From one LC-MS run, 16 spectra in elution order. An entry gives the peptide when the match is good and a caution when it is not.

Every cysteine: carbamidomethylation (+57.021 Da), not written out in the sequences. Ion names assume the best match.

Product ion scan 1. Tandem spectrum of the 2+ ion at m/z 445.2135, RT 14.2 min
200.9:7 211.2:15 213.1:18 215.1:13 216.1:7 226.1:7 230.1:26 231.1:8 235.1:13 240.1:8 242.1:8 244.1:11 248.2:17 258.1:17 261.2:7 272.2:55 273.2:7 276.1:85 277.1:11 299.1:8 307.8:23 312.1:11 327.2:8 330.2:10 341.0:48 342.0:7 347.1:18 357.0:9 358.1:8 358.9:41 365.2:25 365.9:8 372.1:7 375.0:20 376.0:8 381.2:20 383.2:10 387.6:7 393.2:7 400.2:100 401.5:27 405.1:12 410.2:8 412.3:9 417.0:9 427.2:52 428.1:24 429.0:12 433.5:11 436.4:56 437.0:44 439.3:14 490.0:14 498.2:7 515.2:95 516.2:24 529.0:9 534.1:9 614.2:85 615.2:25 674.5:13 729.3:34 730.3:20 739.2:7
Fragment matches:
- y(2), 272.2
- y(3), 400.2
- y(4), 515.2
- y(5), 614.2
- y(5)^2, 307.8
- y(6), 729.3
- y(6)^2, 365.2
- b(2), 276.1
- b(3), 375.0
- b(4), 490.0
- y(3)-17, 383.2
- y(4)-17, 498.2
- b(3)-18, 357.0
- a(3), 347.1
- y(4)^2 or b(2)-18, 258.1
- precursor-18^2, 436.4
- y(4) M+1, 516.2
- y(5) M+1, 615.2
- y(6) M+1, 730.3
Putative IDs:
  CDVDKPR, probability 99%

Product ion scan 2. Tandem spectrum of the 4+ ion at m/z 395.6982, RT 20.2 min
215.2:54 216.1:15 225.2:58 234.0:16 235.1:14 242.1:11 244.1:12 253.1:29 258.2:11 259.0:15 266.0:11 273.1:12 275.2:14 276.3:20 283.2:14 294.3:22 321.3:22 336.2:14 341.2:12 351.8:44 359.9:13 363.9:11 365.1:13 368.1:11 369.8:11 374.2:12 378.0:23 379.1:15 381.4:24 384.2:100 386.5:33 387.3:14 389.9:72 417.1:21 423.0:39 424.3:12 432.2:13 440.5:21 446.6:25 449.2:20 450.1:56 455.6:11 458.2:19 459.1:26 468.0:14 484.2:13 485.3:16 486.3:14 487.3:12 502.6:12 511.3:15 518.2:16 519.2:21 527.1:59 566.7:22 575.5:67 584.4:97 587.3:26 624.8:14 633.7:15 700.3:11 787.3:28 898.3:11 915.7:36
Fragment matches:
- y(2), 234.0
- y(3), 321.3
- y(4), 450.1
- y(5), 587.3
- y(6), 700.3
- y(7), 787.3
- y(8), 915.7
- y(8)^2, 458.2
- y(9)^2, 527.1
- y(9)^3, 351.8
- y(10)^2, 584.4
- y(10)^3, 389.9
- y(11)^3, 423.0
- b(2)-18, 225.2
- a(2), 215.2
Putative IDs:
  ELAVN(deam)HQSLHESSK, probability 90%

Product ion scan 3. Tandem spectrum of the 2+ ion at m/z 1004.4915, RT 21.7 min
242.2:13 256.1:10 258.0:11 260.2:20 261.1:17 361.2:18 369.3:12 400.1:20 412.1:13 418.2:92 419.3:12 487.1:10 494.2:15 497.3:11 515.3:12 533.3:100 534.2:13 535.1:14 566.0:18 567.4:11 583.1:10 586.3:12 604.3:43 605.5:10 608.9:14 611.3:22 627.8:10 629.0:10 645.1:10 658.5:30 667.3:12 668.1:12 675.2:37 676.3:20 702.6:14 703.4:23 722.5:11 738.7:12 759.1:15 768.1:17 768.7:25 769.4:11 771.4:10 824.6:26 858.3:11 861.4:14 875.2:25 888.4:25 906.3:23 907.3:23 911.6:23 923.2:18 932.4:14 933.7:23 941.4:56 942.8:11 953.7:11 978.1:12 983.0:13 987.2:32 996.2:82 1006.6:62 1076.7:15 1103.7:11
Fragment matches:
- y(2), 260.2
- y(3), 361.2
- y(4), 418.2
- y(5), 533.3
- y(6), 604.3
- y(7), 675.2
- y(10), 932.4
- y(16)^2, 768.1
- y(19)^2, 911.6
- b(3), 258.0
- b(6), 611.3
- b(9), 906.3
- y(2)-18, 242.2
- y(5)-18, 515.3
- y(6)-18, 586.3
- b(9)-18, 888.4
- y(4) M+1, 419.3
- y(5) M+1, 534.2
- y(6) M+1, 605.5
- y(7) M+1, 676.3
Putative IDs:
  GEATDHGTHVAGTVAAN(deam)GTIK, probability 98%

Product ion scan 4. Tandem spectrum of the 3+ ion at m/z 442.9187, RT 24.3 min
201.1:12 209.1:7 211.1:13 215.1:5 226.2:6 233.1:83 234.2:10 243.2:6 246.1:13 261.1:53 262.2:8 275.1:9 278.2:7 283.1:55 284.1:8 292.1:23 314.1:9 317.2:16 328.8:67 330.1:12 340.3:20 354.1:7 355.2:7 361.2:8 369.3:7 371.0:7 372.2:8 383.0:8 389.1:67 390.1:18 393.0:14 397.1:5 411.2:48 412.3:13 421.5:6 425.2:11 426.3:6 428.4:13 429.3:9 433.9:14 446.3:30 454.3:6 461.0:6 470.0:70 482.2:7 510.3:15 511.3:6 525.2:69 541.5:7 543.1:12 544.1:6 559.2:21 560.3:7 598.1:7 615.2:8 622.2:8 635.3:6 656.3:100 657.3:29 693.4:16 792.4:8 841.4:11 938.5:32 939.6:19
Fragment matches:
- y(2), 246.1
- y(3), 317.2
- y(4), 446.3
- y(5), 559.2
- y(6), 656.3
- y(6)^2, 328.8
- y(7)^2, 393.0
- y(8), 841.4
- y(8)^2, 421.5
- y(9), 938.5
- y(9)^2, 470.0
- y(11)^2, 615.2
- b(2), 261.1
- b(3), 389.1
- b(5), 543.1
- b(10)^2, 541.5
- b(3)-18, 371.0
- b(3)-17, 372.2
- a(2), 233.1
- a(3), 361.2
- b(3) M+1, 390.1
- y(5) M+1, 560.3
- y(6) M+1, 657.3
- y(9) M+1, 939.6
Putative IDs:
  PYQPGKPIEAVK, probability 99%

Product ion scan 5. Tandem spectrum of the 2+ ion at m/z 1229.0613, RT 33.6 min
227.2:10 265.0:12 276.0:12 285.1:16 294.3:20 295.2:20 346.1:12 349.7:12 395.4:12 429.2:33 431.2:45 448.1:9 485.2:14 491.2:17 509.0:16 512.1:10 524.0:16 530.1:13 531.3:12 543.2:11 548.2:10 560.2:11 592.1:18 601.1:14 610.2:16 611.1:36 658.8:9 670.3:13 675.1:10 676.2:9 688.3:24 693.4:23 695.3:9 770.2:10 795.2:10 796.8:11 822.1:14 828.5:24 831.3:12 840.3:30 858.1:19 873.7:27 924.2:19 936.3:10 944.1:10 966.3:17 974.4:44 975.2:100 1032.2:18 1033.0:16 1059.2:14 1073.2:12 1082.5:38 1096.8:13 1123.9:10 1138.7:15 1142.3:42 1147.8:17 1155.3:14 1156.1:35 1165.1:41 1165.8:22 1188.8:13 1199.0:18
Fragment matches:
- y(2), 294.3
- y(3), 431.2
- y(4), 560.2
- y(5), 688.3
- y(14)^2, 873.7
- y(15)^2, 924.2
- y(16)^2, 974.4
- y(17)^2, 1032.2
- b(2), 265.0
- b(4), 509.0
- b(5), 610.2
- y(4)-17, 543.2
- y(5)-18, 670.3
- b(4)-18, 491.2
- b(5)-18, 592.1
- b(7)-18, 840.3
Putative IDs:
  YTEDTTFPEGDLRNEQEHFK isolated at M+1, probability 90%
  YTEDTTFPEGDLRN(deam)EQEHFK, probability 10%
A deamidated peptide is hard to tell from a heavier isotope of the unmodified one.

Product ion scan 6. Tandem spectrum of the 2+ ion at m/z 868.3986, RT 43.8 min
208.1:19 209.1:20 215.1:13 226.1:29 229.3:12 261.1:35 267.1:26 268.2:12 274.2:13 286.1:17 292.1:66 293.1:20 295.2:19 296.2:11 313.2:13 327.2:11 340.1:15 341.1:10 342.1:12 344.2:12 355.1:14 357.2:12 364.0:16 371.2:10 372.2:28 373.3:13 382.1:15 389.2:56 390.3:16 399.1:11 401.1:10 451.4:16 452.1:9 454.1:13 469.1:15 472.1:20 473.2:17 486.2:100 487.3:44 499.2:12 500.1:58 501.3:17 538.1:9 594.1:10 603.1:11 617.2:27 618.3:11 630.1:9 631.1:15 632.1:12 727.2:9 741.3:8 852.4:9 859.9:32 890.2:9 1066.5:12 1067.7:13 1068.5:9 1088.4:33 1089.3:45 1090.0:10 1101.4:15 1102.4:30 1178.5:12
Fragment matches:
- y(2), 261.1
- y(4), 486.2
- y(5), 617.2
- y(10), 1088.4
- b(2), 226.1
- b(2)-18, 208.1
- b(2)-17, 209.1
- b(4)-18, 499.2
- b(4)-17, 500.1
- b(10)-18, 1101.4
- b(10)-17, 1102.4
- b(3)-18 or y(3)-18, 371.2
- b(3)-17 or y(3)-17, 372.2
- y(3) or b(3), 389.2
- y(4) M+1, 487.3
- b(4)-17 M+1, 501.3
- y(5) M+1, 618.3
Putative IDs:
  QPYQMPTASDMPQNK, probability 99%

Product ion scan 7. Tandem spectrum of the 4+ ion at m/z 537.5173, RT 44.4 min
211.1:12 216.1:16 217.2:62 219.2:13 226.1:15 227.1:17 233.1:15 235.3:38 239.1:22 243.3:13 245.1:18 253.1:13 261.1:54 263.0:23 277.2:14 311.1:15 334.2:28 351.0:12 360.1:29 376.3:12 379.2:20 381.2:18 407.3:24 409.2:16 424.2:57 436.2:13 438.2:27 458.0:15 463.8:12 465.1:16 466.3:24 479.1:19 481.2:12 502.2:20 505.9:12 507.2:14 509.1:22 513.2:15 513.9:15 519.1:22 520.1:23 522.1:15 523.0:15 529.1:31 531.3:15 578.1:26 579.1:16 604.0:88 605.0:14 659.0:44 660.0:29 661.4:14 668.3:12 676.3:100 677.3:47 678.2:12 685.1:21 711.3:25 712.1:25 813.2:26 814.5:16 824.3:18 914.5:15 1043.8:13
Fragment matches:
- y(3), 466.3
- y(5), 676.3
- y(6), 813.2
- y(7), 914.5
- y(8)^2, 522.1
- y(9)^2, 604.0
- y(11)^2, 711.3
- b(2), 245.1
- b(3), 360.1
- b(4), 507.2
- b(5), 578.1
- b(2)-18, 227.1
- a(2), 217.2
- y(5) M+1, 677.3
Putative IDs:
  MLDFAFSQYETHPLYKR isolated at M+1, probability 99%

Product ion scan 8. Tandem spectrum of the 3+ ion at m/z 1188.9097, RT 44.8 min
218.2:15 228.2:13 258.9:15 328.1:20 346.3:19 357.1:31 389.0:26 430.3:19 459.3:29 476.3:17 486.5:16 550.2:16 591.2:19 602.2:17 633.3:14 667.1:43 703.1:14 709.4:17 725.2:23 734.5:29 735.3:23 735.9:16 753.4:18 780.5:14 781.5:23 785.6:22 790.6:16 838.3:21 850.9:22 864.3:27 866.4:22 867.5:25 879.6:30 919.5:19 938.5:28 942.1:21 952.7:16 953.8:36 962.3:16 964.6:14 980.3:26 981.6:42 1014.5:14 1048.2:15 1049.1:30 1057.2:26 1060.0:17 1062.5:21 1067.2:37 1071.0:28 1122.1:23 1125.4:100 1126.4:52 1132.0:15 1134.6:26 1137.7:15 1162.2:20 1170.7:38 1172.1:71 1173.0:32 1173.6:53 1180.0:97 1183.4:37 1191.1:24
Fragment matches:
- y(2), 218.2
- y(3), 346.3
- y(4), 459.3
- y(6), 709.4
- y(7), 780.5
- y(10), 1125.4
- y(16)^2, 838.3
- y(17)^2, 919.5
- y(26)^3, 962.3
- y(31)^3, 1122.1
- b(15)^2, 790.6
- b(19)^2, 1071.0
- b(22)^2, 1170.7
- b(27)^3, 952.7
- b(28)^3, 981.6
- y(3)-18, 328.1
- b(16)^2 or y(8)-17, 864.3
- y(10) M+1, 1126.4
Putative IDs:
  EAGLGDHYVNHDSALFYHNAAGVPFTASYIQAK isolated at M+1, probability 70%
  EAGLGDHYVN(deam)HDSALFYHNAAGVPFTASYIQAK, probability 10%
A deamidated peptide is hard to tell from a heavier isotope of the unmodified one.

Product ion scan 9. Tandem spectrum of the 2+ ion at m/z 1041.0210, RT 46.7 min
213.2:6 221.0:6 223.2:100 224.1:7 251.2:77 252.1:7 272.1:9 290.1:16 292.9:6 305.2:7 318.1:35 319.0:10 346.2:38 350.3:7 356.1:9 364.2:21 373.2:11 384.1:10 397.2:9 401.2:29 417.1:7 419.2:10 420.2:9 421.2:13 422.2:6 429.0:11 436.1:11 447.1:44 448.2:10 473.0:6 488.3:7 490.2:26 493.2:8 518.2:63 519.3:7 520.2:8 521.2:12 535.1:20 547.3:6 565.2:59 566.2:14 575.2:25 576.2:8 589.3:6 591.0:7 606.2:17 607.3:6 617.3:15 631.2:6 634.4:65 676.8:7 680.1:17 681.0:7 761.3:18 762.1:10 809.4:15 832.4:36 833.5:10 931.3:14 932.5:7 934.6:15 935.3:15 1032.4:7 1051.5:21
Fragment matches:
- y(3), 436.1
- y(4), 565.2
- y(5), 680.1
- y(6), 809.4
- y(8), 1051.5
- b(2), 251.2
- b(3), 364.2
- b(4), 421.2
- b(5), 535.1
- b(6), 634.4
- y(2)-17, 272.1
- y(3)-17, 419.2
- y(4)-18, 547.3
- b(3)-18, 346.2
- b(5)-17, 518.2
- b(6)-17, 617.3
- a(2), 223.2
- b(5)-17 M+1, 519.3
- y(4) M+1, 566.2
- y(5) M+1, 681.0
Putative IDs:
  HILGNVPIADLEEN(deam)EFNR, probability 85%
  HILGNVPIADLEENEFN(deam)R, probability 10%
Positional isomers that this scan does not fully resolve.

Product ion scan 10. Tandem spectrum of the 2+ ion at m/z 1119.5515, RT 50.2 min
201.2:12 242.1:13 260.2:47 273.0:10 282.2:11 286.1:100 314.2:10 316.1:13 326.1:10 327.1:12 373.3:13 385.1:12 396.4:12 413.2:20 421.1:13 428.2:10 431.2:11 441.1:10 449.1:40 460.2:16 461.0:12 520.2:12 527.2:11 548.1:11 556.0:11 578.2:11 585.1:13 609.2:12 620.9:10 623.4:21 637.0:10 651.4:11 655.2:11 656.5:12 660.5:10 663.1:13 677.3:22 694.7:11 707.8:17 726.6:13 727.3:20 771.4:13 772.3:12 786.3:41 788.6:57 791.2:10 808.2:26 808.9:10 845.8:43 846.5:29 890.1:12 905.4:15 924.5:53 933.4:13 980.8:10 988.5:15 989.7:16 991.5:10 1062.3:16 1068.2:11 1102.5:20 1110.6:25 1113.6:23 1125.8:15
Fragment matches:
- y(2), 260.2
- y(3), 373.3
- y(4), 460.2
- y(5), 623.4
- y(6), 786.3
- y(9), 1113.6
- y(13)^2, 788.6
- y(14)^2, 845.8
- b(3), 286.1
- b(4), 449.1
- b(5), 548.1
- b(6), 663.1
- b(9), 988.5
- y(2)-18, 242.1
- b(4)-18, 431.2
- a(4), 421.1
- a(5), 520.2
- precursor-18^2, 1110.6
Putative IDs:
  DGLYVN(deam)GMHHDLVYYSLLK, probability 98%

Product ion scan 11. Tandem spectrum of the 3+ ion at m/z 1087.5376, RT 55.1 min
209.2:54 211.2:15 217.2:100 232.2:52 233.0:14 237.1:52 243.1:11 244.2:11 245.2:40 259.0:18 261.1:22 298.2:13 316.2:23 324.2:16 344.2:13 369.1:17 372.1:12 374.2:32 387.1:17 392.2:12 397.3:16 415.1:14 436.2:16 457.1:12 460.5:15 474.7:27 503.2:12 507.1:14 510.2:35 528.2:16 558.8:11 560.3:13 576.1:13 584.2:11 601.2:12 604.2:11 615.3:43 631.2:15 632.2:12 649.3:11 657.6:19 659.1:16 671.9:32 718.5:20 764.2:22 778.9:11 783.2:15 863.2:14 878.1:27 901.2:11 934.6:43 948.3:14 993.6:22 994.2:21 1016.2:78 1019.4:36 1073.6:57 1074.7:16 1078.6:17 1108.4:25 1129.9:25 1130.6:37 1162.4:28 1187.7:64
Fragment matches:
- y(2), 232.2
- y(12)^2, 718.5
- y(15)^2, 878.1
- y(16)^2, 934.6
- y(17)^2, 1016.2
- y(18)^2, 1073.6
- y(19)^2, 1130.6
- y(20)^2, 1187.7
- b(2), 245.2
- b(3), 374.2
- b(4), 503.2
- b(5), 560.3
- a(2), 217.2
Putative IDs:
  MIEEGVLDDIDYLYGVHVRPIQETQN(deam)GR, probability 98%

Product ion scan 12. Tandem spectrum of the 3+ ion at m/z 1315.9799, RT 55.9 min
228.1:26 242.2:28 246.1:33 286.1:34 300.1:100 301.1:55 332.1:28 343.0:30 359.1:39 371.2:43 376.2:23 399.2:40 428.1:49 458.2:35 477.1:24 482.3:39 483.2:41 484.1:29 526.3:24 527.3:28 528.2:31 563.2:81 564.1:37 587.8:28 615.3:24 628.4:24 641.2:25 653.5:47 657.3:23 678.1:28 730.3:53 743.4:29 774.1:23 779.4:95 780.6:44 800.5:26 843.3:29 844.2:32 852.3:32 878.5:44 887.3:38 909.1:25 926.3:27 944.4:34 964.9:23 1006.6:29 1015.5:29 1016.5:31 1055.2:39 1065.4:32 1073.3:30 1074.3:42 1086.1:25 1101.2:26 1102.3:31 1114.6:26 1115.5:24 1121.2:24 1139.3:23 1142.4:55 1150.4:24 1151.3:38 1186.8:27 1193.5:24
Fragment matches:
- y(2), 246.1
- y(5), 563.2
- y(7), 779.4
- y(8), 878.5
- y(9), 1006.6
- y(12)^2, 653.5
- b(3), 300.1
- b(4), 399.2
- b(6), 615.3
- b(7), 730.3
- b(8), 843.3
- b(9), 944.4
- b(20)^2, 1101.2
- b(21)^2, 1150.4
- y(2)-18, 228.1
- b(5)-18, 482.3
- y(5) M+1, 564.1
- y(7) M+1, 780.6
Putative IDs:
  IGEVTDDLTEIKEGLTQDDQVILNPSDQVTDGMEVK isolated at M+1, probability 90%
  IGEVTDDLTEIKEGLTQDDQVILN(deam)PSDQVTDGMEVK, probability 5%
A deamidated peptide is hard to tell from a heavier isotope of the unmodified one.

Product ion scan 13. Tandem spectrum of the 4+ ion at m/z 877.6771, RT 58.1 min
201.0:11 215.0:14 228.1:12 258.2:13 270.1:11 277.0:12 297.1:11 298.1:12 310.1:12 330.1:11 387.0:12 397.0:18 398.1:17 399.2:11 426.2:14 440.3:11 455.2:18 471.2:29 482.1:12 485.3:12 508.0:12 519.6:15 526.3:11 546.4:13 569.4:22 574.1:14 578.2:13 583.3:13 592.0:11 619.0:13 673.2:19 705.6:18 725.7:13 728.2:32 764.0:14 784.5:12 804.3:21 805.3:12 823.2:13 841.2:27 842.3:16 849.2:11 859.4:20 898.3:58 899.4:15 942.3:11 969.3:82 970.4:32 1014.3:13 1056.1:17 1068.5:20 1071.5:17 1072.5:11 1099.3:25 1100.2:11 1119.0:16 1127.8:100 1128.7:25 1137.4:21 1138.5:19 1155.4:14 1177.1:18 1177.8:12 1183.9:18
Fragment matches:
- y(2), 310.1
- y(3), 397.0
- y(4), 526.3
- y(5), 673.2
- y(6), 804.3
- y(8), 1014.3
- y(9), 1071.5
- y(18)^2, 1099.3
- y(19)^2, 1127.8
- y(20)^2, 1177.1
- b(4), 455.2
- b(4)^2, 228.1
- b(7), 728.2
- b(8), 841.2
- b(9), 898.3
- b(10), 969.3
- b(10)^2, 485.3
- b(11), 1068.5
- b(12), 1155.4
- b(12)^2, 578.2
- b(8)-18, 823.2
- b(22)^2 or b(12)-18, 1137.4
- y(6) M+1, 805.3
- b(8) M+1, 842.3
- b(9) M+1, 899.4
- b(10) M+1, 970.4
- y(9) M+1, 1072.5
Putative IDs:
  N(-nh3)GYHGDTIGAVSVGSIELFHHVYGPLMFESYK, probability 70%

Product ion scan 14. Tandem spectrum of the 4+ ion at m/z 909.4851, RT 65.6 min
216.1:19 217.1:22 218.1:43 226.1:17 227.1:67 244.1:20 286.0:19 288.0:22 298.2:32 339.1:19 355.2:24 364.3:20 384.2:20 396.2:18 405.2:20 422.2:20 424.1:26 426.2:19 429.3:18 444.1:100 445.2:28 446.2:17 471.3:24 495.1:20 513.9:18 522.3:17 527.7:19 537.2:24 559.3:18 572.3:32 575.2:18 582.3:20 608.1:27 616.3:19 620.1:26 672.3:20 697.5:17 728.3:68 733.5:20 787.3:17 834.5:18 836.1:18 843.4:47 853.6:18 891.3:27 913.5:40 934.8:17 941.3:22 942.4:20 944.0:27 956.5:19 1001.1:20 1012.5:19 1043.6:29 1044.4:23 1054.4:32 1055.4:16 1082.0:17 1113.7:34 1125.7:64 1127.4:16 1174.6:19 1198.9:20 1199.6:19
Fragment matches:
- y(2), 218.1
- y(4), 444.1
- y(5), 572.3
- y(7), 728.3
- y(8), 843.4
- y(8)^2, 422.2
- y(9), 956.5
- y(10), 1043.6
- y(10)^2, 522.3
- y(16)^2, 836.1
- y(18)^2, 944.0
- y(20)^2, 1082.0
- y(21)^2, 1125.7
- y(22)^2, 1199.6
- b(2), 227.1
- b(3), 298.2
- b(9), 834.5
- b(11), 1054.4
- y(4)-18, 426.2
- y(4) M+1, 445.2
- y(10) M+1, 1044.4
- b(11) M+1, 1055.4
Putative IDs:
  IIADT(-h2o)PGAIGYLAFSYLTDDKVTALSIDGVKPEAK, probability 55%
  IIAD(-h2o)TPGAIGYLAFSYLTDDKVTALSIDGVKPEAK, probability 25%
Positional isomers that this scan does not fully resolve.

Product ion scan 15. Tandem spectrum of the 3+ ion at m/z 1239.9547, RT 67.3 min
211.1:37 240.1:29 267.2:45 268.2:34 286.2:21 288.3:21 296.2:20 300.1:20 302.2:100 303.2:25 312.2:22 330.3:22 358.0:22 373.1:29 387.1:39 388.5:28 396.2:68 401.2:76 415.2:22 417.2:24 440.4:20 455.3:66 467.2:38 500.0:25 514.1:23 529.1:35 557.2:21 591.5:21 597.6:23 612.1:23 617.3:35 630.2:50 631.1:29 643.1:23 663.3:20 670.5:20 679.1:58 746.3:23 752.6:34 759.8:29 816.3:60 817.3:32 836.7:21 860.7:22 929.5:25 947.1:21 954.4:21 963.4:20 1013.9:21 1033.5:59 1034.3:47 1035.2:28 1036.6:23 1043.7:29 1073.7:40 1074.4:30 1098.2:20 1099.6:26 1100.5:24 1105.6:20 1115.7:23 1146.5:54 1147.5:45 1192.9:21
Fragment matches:
- y(19)^2, 1099.6
- y(21)^2, 1192.9
- b(2), 267.2
- b(3), 396.2
- b(4), 467.2
- b(5), 630.2
- b(6), 816.3
- b(6) M+1, 817.3
Putative IDs:
  EHEAYWMSVLSGELPELDLPLDYARPPVQSFK isolated at M+1, probability 85%

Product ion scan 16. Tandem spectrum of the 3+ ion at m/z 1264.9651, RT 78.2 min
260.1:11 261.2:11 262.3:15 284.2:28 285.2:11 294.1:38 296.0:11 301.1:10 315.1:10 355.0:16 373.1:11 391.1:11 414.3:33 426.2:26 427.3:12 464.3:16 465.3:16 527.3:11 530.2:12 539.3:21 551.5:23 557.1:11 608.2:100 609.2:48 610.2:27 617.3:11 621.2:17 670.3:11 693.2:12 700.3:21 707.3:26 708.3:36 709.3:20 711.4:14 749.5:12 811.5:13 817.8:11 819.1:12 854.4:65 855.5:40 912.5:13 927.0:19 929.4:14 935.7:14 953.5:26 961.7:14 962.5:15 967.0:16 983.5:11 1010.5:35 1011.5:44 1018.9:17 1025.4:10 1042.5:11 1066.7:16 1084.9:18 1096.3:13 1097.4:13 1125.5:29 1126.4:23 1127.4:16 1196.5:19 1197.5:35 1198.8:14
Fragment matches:
- y(2), 262.3
- y(5), 621.2
- y(6), 708.3
- y(8), 983.5
- b(6)^2, 294.1
- b(7), 700.3
- b(10), 929.4
- b(20)^2, 1010.5
- b(23)-18^2, 1197.5
- y(6) M+1, 709.3
Putative IDs:
  TLIGDSLGATVSLMTALDYPNMFGNIIM(ox)QSPYVDK isolated at M+1, probability 45%
  TLIGDSLGATVSLM(ox)TALDYPNMFGNIIMQSPYVDK isolated at M+1, probability 10%
Positional isomers that this scan does not fully resolve.

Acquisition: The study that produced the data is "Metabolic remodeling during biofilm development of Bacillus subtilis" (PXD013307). Sample from Bacillus subtilis subsp. subtilis NCIB 3610 = ATCC 6051 = DSM 10. Conditions of this sample: strain: NCIB 3610; material: pellicle biofilm cells; time: 32 h. Protein digestion was performed with trypsin. MS/MS fragmentation: HCD. Fragment tolerance: 0.5 m/z.